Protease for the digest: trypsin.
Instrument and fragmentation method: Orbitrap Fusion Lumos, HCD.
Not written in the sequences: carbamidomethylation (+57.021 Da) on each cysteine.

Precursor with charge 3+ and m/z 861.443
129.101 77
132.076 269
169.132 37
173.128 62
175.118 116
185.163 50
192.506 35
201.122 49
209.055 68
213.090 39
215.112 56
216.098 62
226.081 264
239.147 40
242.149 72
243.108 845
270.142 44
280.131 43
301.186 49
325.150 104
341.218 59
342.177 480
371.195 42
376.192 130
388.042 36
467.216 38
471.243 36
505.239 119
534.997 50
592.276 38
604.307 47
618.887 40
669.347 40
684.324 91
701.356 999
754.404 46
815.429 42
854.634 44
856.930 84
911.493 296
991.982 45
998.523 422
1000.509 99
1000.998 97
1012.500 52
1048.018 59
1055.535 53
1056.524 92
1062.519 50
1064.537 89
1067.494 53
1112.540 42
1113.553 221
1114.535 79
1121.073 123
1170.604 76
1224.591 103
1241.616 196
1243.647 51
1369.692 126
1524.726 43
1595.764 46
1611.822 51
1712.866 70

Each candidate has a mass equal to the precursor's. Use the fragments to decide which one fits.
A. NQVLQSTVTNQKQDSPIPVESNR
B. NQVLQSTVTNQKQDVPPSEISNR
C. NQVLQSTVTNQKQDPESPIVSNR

A, namely NQVLQSTVTNQKQDSPIPVESNR. Looking at matched b and y ions, we get 19 for A, 15 for B and 15 for C.

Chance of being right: 99%
Assigned peaks:
701.356  y6
243.108  b2
342.177  b3
998.523  y9
911.493  y8
226.081  b2-NH3
1113.553  y10
1241.616  y11
376.192  y3
1369.692  y12
1121.073  y20++
505.239  y4
175.118  y1
325.150  b3-NH3
1224.591  y11-NH3
1000.509  y18++
684.324  y6-NH3
1064.537  y19++
856.930  y15++
1170.604  y21++
242.149  internal-LQ
1712.866  y15
173.128  internal-TV-CO
216.098  internal-QS
341.218  internal-QVL
215.112  a2
1055.535  y19-H2O++
1611.822  y14
201.122  internal-TV
604.307  y5
991.982  y18-NH3++